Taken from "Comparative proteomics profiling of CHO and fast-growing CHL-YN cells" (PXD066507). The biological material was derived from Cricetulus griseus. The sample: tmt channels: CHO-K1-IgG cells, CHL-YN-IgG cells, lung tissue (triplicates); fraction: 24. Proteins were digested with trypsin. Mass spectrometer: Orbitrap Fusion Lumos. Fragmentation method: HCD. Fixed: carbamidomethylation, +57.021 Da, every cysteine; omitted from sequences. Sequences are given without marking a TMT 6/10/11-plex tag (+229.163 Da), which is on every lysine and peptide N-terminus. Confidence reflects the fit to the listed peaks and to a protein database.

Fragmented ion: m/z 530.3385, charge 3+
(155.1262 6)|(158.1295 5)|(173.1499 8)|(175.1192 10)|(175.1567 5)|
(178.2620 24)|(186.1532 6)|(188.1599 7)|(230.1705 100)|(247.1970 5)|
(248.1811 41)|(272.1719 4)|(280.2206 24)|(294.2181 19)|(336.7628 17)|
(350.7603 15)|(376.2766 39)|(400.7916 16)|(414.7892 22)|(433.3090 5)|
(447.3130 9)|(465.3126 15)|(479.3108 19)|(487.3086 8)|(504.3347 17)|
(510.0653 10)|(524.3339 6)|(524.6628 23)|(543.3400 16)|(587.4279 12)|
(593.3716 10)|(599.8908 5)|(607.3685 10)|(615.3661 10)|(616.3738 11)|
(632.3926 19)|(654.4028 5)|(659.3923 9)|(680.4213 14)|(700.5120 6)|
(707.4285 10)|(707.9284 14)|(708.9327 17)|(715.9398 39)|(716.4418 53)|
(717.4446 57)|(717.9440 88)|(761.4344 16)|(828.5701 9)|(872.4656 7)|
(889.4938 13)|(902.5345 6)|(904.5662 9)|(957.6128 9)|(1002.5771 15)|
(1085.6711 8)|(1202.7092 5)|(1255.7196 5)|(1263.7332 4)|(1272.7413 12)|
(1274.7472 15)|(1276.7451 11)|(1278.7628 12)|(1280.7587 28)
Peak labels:
376.2766 y1
504.3347 y2
632.3926 y3
761.4344 y4
889.4938 y5
1002.5771 y6
587.4279 b1
294.2181 b1(2+)
700.5120 b2
350.7603 b2(2+)
828.5701 b3
414.7892 b3(2+)
957.6128 b4
479.3108 b4(2+)
1085.6711 b5
543.3400 b5(2+)
607.3685 b6(2+)
487.3086 y2-17
615.3661 y3-17
872.4656 y5-17
524.3339 prec-18(3+)
524.6628 prec-17(3+)
230.1705 cleaved tag
Top candidate: KLQEQQK - almost certain, 99%
PTMs: only the fixed ones
Elemental formula: C62[13C]12H128N15[15N]3O19
Calculated monoisotopic mass: 1587.9917 Da
Mass error: +1.3 ppm
Bonds covered: 6 of 6
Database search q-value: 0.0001
Protein: Tetratricopeptide repeat domain 33 (Ttc33, G3HHG9)
Residues: 173-179
Species: Cricetulus griseus
Precursor neutral mass: 1587.994 Da
Order not shown by the fragments: none